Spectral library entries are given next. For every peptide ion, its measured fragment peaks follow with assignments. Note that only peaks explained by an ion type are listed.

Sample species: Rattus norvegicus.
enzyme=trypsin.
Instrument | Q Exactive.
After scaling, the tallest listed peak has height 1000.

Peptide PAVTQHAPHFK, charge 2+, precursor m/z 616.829
129.102;509 [y(1)-H2O]
130.086;229 [y(1)-NH3]
141.103;439 [a(2)]
147.113;539 [y(1)]
169.098;1000 [b(2)]
201.122;167 [int VT]
235.117;280 [int PH]
268.164;340 [b(3)]
294.180;335 [y(2)]
431.236;183 [y(3)]
470.245;189 [b(9)++]
528.292;775 [y(4)]
599.329;351 [y(5)]
705.364;220 [b(7)]
736.384;251 [y(6)]
965.498;350 [y(8)]
1064.568;122 [y(9)]
Confidence: 99%